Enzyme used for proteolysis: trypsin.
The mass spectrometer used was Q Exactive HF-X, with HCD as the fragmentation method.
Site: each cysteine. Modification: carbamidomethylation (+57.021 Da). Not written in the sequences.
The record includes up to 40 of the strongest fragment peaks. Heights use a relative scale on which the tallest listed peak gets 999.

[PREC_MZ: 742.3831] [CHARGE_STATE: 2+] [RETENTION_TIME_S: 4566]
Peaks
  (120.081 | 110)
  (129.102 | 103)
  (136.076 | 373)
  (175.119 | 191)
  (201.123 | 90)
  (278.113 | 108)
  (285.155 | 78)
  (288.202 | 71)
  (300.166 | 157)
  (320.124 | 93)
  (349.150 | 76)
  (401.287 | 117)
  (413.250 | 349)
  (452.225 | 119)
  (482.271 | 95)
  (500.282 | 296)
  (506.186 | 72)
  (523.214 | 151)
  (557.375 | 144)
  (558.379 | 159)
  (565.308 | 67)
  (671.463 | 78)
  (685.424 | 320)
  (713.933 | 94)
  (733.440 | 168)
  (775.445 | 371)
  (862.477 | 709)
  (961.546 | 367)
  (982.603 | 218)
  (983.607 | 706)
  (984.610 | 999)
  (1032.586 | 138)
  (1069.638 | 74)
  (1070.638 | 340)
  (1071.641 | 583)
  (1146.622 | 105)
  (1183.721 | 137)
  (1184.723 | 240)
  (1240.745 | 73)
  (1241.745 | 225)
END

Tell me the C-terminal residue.
Arginine (R)

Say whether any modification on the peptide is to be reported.
Negative.

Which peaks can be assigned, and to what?
136.076 immonium Y
175.119 y1
278.113 internal-GYG
285.155 internal-NAV
320.124 b3-H2O
349.150 internal-YNA
452.225 y4
506.186 b5-NH3
523.214 b5
565.308 y5
775.445 y7
862.477 y8
961.546 y9
1032.586 y10
1146.622 y11

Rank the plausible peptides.
1. SSYNAVSPILGYGR (confidence 99%)

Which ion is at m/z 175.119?
The identity of the m/z 175.119 peak is y1: the last residue (R), charge 1+.

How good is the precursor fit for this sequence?
The deviation from the calculated m/z of 742.3806 is +3.3 ppm.

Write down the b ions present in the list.
b5.